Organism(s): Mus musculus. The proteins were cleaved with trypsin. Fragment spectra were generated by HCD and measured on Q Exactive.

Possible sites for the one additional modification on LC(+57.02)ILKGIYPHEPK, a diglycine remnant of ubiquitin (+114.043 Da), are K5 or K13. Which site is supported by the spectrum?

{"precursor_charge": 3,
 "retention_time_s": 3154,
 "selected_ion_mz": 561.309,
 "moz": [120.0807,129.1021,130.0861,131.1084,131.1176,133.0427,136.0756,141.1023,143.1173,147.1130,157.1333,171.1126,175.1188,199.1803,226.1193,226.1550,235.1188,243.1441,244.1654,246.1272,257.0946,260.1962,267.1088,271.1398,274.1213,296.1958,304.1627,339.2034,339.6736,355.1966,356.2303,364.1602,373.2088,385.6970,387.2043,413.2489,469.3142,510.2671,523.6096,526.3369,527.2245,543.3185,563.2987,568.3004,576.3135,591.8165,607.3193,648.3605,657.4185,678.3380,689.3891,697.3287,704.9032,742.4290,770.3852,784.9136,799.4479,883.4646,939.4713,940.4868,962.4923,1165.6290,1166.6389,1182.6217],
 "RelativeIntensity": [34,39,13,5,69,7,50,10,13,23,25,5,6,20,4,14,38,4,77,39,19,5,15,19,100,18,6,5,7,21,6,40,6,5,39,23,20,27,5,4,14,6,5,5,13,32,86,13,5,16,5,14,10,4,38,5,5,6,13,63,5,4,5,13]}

The evidence from y2 at 244.1654, y5 at 607.3193 and y8 at 940.4868 fits K5 and not K13. It is on K5, making the peptide LC(+57.02)ILK(+114.04)GIYPHEPK.

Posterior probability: 99%
Fragment assignments: 129.1021 [y1-H2O]; 130.0861 [y1-NH3]; 133.0427 [imm C(cam)]; 136.0756 [imm Y]; 143.1173 [int(GI-CO)]; 147.1130 [y1]; 171.1126 [int(GI)]; 226.1550 [y2-H2O]; 235.1188 [int(PH)]; 244.1654 [y2]; 246.1272 [a2]; 267.1088 [int(HE)]; 274.1213 [b2]; 304.1627 [y5^2]; 355.1966 [y3-H2O]; 356.2303 [int(LK(+114.04))]; 364.1602 [int(PHE)]; 373.2088 [y3]; 385.6970 [y6^2]; 387.2043 [b3]; 413.2489 [int(LK(+114.04)G)]; 469.3142 [int(ILK(+114.04))]; 510.2671 [y4]; 523.6096 [y12^3]; 526.3369 [int(ILK(+114.04)G)]; 527.2245 [int(YPHE)]; 576.3135 [int(K(+114.04)GIY)]; 591.8165 [y9^2]; 607.3193 [y5]; 648.3605 [y10^2]; 704.9032 [y11^2]; 742.4290 [b5]; 770.3852 [y6]; 784.9136 [y12^2]; 799.4479 [b6]; 883.4646 [y7]; 940.4868 [y8]; 1182.6217 [y9]